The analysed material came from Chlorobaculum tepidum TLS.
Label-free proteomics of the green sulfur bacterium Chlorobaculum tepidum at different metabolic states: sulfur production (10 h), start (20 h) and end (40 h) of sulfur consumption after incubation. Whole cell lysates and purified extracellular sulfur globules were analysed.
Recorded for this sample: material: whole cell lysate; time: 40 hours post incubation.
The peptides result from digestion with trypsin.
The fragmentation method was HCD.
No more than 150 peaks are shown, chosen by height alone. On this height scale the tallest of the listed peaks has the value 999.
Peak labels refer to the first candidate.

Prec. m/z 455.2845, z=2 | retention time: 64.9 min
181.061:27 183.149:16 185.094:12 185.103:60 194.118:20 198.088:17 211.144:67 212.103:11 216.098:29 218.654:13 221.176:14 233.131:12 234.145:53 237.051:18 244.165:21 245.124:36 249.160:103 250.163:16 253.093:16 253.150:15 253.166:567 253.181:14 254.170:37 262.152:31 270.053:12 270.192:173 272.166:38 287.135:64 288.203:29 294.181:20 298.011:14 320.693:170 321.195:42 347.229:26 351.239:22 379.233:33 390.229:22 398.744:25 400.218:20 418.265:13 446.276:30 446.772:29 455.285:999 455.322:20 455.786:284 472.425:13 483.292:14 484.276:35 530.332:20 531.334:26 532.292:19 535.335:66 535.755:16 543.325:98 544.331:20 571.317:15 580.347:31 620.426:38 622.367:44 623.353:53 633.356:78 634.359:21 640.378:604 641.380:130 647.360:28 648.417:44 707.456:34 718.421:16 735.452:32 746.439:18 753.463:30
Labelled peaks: 245.124 -> y(2)-NH3, 253.166 -> b(2)-NH3, 254.170 -> b(2)-NH3 isotope, 262.152 -> y(2), 270.192 -> b(2), 272.166 -> y(5)++, 320.693 -> y(6)++, 321.195 -> y(6)++ isotope, 379.233 -> int PPAI, 390.229 -> y(7)-NH3++, 398.744 -> y(7)++, 446.276 -> y(4), 455.285 -> parent++, 455.786 -> parent++ isotope, 535.335 -> b(5), 543.325 -> y(5), 544.331 -> y(5) isotope, 620.426 -> a(6), 622.367 -> y(6)-H2O, 623.353 -> y(6)-NH3, 640.378 -> y(6), 641.380 -> y(6) isotope, 648.417 -> b(6), 707.456 -> a(7), 718.421 -> b(7)-NH3, 735.452 -> b(7)
Plausible peptides:
  LRPPAISR, 0.99
Intensity explained: 76%; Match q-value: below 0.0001; Protein: Cytochrome c, putative (CT1734, Q8KBQ1); Position in protein: 92-99